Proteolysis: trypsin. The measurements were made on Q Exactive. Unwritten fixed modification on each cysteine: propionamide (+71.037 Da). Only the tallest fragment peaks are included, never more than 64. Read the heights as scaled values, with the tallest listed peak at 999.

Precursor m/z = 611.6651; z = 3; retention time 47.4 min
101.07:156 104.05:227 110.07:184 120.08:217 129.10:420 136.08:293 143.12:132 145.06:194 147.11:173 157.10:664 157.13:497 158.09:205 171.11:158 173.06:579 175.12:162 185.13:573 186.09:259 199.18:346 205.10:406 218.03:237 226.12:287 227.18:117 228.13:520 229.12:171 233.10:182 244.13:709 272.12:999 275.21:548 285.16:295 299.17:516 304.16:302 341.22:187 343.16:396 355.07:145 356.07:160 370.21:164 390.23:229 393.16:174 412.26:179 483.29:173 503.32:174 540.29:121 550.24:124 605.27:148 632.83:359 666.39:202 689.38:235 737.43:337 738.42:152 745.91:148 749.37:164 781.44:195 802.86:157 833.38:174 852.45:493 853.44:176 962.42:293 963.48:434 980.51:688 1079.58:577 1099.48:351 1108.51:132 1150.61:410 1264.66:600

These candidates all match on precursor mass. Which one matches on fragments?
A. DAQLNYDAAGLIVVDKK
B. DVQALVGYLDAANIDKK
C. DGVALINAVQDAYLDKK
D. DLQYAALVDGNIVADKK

C, i.e. DGVALINAVQDAYLDKK.

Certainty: 0.99
Labelled peaks: 147.11 is y1+ +K; 275.21 is y2+ +K; 390.23 is y3+ +D; 503.32 is y4+ +L; 666.39 is y5+ +Y; 737.43 is y6+ +A; 852.45 is y7+ +D; 980.51 is y8+ +Q; 1079.58 is y9+ +V; 540.29 is y9++; 1150.61 is y10+ +A; 1264.66 is y11+ +N; 632.83 is y11++; 689.38 is y12++ +I; 745.91 is y13++ +L; 781.44 is y14++ +A; 173.06 is b2+ +DG; 272.12 is b3+ +V; 343.16 is b4+ +A; 129.10 is y1-H2O+; 963.48 is y8-NH3+; 145.06 is a2+; 244.13 is a3+; 143.12 is int(VA-CO); 157.10 is int(GV); 157.13 is int(AL-CO); 158.09 is int(NA-CO); 171.11 is int(VA); 185.13 is int(AL); 186.09 is int(NA); 199.18 is int(LI-CO); 227.18 is int(LI); 228.13 is int(IN); 229.12 is int(LD); 285.16 is int(NAV); 299.17 is int(INA); 341.22 is int(LIN); 412.26 is int(ALIN); 101.07 is immonium Q; 136.08 is immonium Y